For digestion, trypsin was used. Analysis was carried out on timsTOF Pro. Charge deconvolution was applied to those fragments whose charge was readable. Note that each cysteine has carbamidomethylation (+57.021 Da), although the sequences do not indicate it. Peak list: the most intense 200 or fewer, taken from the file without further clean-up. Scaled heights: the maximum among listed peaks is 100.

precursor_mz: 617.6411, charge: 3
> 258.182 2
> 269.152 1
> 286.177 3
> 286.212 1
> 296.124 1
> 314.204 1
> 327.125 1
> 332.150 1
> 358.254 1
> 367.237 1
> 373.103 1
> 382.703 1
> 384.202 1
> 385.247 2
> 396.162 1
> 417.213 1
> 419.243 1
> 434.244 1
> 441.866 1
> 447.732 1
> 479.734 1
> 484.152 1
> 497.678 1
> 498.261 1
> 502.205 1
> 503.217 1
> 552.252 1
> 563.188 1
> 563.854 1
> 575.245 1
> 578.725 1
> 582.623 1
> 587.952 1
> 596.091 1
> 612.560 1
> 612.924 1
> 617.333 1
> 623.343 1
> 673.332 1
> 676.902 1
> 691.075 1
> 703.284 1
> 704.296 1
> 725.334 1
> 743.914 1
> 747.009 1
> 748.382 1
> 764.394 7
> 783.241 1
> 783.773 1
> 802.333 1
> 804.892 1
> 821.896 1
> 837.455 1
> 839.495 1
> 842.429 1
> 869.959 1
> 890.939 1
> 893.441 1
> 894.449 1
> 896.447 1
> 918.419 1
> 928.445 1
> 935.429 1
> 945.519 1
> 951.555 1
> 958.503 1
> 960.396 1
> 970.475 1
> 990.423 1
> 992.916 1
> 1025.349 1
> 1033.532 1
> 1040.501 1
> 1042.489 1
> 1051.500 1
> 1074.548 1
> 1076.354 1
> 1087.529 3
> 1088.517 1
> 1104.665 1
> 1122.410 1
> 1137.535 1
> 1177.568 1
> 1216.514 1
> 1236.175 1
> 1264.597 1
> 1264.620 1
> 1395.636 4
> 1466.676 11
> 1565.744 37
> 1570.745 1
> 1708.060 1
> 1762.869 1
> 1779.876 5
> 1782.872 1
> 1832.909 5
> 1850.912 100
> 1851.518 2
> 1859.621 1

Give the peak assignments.
764.394 y6, 382.703 y6^2, 893.441 y7 +E, 1040.501 y8 +F, 1177.568 y9 +H, 1264.597 y10 +S, 1395.636 y11 +M, 1466.676 y12 +A, 1565.744 y13 +V, 1779.876 y14 +K[hydroxyisobutyryl], 286.177 b2 +AK[hydroxyisobutyryl], 385.247 b3 +V, 1087.529 b9, 434.244 y3-NH3, 725.334 y12-NH3^2, 1762.869 y14-NH3, 269.152 b2-NH3, 367.237 b3-H2O, 258.182 a2, 1850.912 p

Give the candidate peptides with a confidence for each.
AK[hydroxyisobutyryl]VAMSHFEPSEYIR
Confidence in the match: high, 90%

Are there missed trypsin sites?
Missed cleavages: none.

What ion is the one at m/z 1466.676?
m/z 1466.676 is assigned as y12, that is, the last 12 residues (AMSHFEPSEYIR), charge 1+.

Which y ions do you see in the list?
y6, y7, y8, y9, y10, y11, y12, y13 and y14.